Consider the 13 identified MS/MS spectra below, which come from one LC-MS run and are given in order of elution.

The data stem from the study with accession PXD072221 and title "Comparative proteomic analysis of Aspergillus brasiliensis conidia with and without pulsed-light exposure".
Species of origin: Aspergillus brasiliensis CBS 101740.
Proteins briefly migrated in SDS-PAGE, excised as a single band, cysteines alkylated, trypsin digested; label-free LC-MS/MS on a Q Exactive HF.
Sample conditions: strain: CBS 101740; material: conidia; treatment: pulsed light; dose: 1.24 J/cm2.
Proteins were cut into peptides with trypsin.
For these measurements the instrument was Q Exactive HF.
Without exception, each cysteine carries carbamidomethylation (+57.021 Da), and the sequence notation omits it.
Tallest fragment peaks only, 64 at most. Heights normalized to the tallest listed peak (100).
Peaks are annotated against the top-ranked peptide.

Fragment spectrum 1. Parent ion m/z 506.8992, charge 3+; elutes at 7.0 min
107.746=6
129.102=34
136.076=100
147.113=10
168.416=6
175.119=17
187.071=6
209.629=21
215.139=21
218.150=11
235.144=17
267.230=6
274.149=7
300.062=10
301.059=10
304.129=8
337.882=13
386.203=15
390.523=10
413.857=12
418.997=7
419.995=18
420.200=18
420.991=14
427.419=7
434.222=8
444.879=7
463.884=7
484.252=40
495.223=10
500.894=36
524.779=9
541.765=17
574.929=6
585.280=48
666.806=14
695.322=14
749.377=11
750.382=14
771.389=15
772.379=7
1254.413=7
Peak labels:
136.08	imm(Y)
585.28	y9 2+
484.25	y7 2+
500.89	parent-H2O 3+
209.63	y3 2+
420.20	y6 2+
541.77	y8 2+
175.12	y1
695.32	y11 2+
666.81	y10 2+
390.52	y9 3+
274.15	y4 2+
463.88	y11 3+
444.88	y10 3+
187.07	b2
Proposed sequence: EGYSDKYEESRR, secure
Error: +0.7 ppm | Protein: 60S ribosomal protein L7A (ASPBRDRAFT_73682, A0A1L9UNP3) | Location: 403-414 | Species: Aspergillus brasiliensis

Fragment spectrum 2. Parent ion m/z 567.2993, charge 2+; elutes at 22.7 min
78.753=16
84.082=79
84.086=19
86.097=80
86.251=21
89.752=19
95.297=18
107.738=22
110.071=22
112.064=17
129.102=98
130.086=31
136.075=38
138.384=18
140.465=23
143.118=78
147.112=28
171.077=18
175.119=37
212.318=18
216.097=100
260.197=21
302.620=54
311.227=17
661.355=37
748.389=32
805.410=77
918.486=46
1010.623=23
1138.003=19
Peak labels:
216.10	b2
86.10	imm(L/I)
805.41	y8
918.49	y9
661.36	y6
175.12	y1
748.39	y7
Proposed sequence: TNLGSLQTGSR, secure
Error: +0.4 ppm | Protein: Riboflavin synthase (ASPBRDRAFT_66730, A0A1L9UGE1) | Location: 77-87 | Species: Aspergillus brasiliensis

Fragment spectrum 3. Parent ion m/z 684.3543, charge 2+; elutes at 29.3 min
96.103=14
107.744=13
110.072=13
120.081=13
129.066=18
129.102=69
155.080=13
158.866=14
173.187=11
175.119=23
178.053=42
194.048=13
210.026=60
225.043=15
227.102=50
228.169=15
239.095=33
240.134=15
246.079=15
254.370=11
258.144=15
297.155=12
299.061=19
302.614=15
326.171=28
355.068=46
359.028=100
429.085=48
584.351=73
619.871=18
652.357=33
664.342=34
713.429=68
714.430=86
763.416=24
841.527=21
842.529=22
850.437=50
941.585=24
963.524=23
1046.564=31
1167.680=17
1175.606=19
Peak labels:
850.44	y8
664.34	y6
652.36	parent-CH4SO 2+
1046.56	y10-CH4SO
763.42	y7
175.12	y1
963.52	y9
1175.61	y11-CH4SO
240.13	b2-H2O
258.14	b2
Proposed sequence: KEM[Oxidation]LSVSGTIMR, probable
Error: -0.6 ppm | Protein: Nephrocystin 3-like N-terminal domain-containing protein (ASPBRDRAFT_211648, A0A1L9U3L0) | Location: 1769-1780 | Species: Aspergillus brasiliensis

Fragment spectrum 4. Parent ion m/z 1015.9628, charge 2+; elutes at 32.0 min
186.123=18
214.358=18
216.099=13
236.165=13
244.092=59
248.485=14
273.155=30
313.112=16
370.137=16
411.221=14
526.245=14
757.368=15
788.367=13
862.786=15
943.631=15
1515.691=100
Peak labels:
1515.69	y13
244.09	b2
273.16	int. SGK
186.12	int. GK
313.11	b3-H2O
370.14	b4-H2O
411.22	y3
526.25	y4
788.37	y6
216.10	a2
Proposed sequence: NESGKPAVEDTDYVDTYK, probable
Error: -0.3 ppm | Protein: D-xylose reductase [NAD(P)H] (ASPBRDRAFT_174976, A0A1L9UR43) | Location: 121-138 | Species: Aspergillus brasiliensis

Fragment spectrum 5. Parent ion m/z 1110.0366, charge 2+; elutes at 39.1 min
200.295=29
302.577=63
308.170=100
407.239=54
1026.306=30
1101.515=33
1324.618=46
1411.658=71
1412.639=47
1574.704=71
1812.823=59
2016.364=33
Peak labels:
308.17	b3
1574.70	y13
1411.66	y12
1812.82	y15
407.24	b4
1324.62	y11
1101.52	parent-NH3 2+
Proposed sequence: GIHVTHYSPFGNQNELYSR, probable
Error: +1.4 ppm | Protein: D-xylose reductase [NAD(P)H] (ASPBRDRAFT_174976, A0A1L9UR43) | Location: 197-215 | Species: Aspergillus brasiliensis

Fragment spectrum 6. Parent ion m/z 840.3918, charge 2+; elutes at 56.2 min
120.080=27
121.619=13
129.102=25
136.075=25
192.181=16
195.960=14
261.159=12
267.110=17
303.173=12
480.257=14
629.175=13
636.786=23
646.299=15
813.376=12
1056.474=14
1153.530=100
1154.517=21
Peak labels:
1153.53	y10
120.08	imm(F)
636.79	y11-H2O 2+
267.11	int. EH
480.26	y4
1056.47	y9
261.16	b2
813.38	y7
Proposed sequence: FLEHPDQFADAFSR, probable
Error: -2.9 ppm | Protein: Catalase-peroxidase (katG, A0A1L9UU10) | Location: 409-422 | Species: Aspergillus brasiliensis

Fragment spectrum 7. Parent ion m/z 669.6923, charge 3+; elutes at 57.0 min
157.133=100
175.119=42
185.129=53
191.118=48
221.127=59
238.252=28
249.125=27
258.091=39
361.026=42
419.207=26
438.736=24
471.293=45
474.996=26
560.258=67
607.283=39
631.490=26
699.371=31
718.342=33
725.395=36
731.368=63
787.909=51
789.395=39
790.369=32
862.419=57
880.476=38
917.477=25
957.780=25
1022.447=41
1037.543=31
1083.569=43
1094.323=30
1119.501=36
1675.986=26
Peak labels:
157.13	a2
731.37	y13 2+
185.13	b2
787.91	y14 2+
1083.57	y10-CH4SO
175.12	y1
789.40	y7
725.40	y7-CH4SO
718.34	y6
699.37	y13-CH4SO 2+
419.21	y3
917.48	y8
Proposed sequence: ALTFLTNVTEKAEAVPM[Oxidation]R, probable
Error: +2.2 ppm | Protein: Large ribosomal subunit protein uL22 (ASPBRDRAFT_63028, A0A1L9URT7) | Location: 163-180 | Species: Aspergillus brasiliensis

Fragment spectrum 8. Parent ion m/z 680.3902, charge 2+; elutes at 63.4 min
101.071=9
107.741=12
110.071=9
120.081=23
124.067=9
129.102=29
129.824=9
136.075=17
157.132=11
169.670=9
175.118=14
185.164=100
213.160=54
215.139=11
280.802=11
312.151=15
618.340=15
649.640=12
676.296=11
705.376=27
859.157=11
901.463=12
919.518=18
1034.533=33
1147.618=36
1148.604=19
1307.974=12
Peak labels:
185.16	a2
213.16	b2
1147.62	y11
1034.53	y10
129.10	y1-H2O
705.38	y7
919.52	y9
618.34	y6
215.14	int. TI
Proposed sequence: LVLDTISLEASAK, probable
Error: +0.1 ppm | Protein: Enoyl reductase (ER) domain-containing protein (ASPBRDRAFT_45465, A0A1L9UES5) | Location: 223-235 | Species: Aspergillus brasiliensis

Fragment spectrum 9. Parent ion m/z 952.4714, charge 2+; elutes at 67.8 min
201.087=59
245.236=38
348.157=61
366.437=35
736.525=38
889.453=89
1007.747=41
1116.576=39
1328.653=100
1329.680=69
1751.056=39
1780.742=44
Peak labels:
1328.65	y13
889.45	y9
348.16	b3
201.09	b2
1116.58	y11
Proposed sequence: EAFVEPDNIGLDVSAAEK, probable
Error: +3.8 ppm | Protein: Thioredoxin domain-containing protein (ASPBRDRAFT_495303, A0A1L9UNE9) | Location: 162-179 | Species: Aspergillus brasiliensis

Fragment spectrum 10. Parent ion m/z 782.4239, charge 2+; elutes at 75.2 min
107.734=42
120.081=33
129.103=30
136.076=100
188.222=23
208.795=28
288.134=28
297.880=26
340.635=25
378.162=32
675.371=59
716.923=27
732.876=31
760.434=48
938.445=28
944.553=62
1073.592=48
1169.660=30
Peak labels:
136.08	imm(Y)
944.55	y9
675.37	y12 2+
1073.59	y10
760.43	y7
378.16	b3
732.88	y13 2+
1169.66	y11-NH3
Proposed sequence: VDYLEALKEAVGTR, probable
Error: +1.8 ppm | Protein: Peptidase metallopeptidase domain-containing protein (ASPBRDRAFT_36076, A0A1L9UZ32) | Location: 16-29 | Species: Aspergillus brasiliensis

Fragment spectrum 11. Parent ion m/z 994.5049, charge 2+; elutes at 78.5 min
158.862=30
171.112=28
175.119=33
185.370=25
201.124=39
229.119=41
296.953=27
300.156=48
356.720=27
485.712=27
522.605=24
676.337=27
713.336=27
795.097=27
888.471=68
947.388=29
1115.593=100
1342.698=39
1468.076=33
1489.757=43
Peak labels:
1115.59	y10
888.47	y8
300.16	b3
1489.76	y13
229.12	b2
201.12	a2
175.12	y1
171.11	int. GI
Proposed sequence: DLAAQM[Oxidation]NLNLSNGWGIVR, probable
Error: +0.4 ppm | Protein: Eukaryotic translation initiation factor 3 subunit D (ASPBRDRAFT_198517, A0A1L9UB42) | Location: 509-526 | Species: Aspergillus brasiliensis

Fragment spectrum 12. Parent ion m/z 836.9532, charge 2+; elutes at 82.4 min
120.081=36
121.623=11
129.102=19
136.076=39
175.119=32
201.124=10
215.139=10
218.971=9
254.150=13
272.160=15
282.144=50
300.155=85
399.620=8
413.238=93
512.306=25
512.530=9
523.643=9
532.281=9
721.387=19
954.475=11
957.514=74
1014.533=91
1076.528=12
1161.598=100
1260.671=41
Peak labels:
1161.60	y13
413.24	b4
1014.53	y12
300.16	b3
957.51	y11
282.14	b3-H2O
1260.67	y14
120.08	imm(F)
175.12	y1
512.31	b5
272.16	a3
532.28	y6
Proposed sequence: [Acetyl]-ASVIVFGPTGAVGSAAAR, probable
Error: -1.5 ppm | Protein: NmrA-like domain-containing protein (ASPBRDRAFT_59801, A0A1L9U402) | Location: 2-19 | Species: Aspergillus brasiliensis

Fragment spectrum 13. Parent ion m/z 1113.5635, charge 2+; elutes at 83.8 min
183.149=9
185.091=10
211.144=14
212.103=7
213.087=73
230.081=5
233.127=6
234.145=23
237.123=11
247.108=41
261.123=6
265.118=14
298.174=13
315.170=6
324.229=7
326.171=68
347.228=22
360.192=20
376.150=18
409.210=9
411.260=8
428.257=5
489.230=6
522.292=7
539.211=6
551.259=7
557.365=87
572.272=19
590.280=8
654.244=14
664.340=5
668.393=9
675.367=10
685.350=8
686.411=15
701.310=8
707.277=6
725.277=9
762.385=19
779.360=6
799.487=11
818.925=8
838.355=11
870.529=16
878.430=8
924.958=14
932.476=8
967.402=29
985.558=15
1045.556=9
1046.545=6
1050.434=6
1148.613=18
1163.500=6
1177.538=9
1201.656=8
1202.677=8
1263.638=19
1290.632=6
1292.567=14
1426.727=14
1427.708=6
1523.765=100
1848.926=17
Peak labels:
1523.77	y13
557.37	y5
213.09	int. PD
326.17	int. LPD
247.11	b2-H2O
234.15	y2
347.23	y3
360.19	b3-H2O
1263.64	y11
572.27	b5-H2O
762.39	y13 2+
1148.61	y10
376.15	int. PYD
1848.93	y16
870.53	y8
985.56	y9
686.41	y6
654.24	int. PYDYD
211.14	int. LP
924.96	y16 2+
1426.73	y12
265.12	b2
237.12	a2
799.49	y7
185.09	int. PD-CO
668.39	y6-H2O
725.28	int. PYDYDA
183.15	int. LP-CO
701.31	int. PDLPYD
818.93	y14 2+
590.28	b5
411.26	int. PIIS
685.35	b6-H2O
324.23	int. PII
233.13	int. PY-CO
261.12	int. PY
539.21	int. PYDY
Proposed sequence: YTLPDLPYDYDALEPIISK, secure
Error: -0.9 ppm | Protein: Superoxide dismutase (ASPBRDRAFT_39460, A0A1L9URV2) | Location: 5-23 | Species: Aspergillus brasiliensis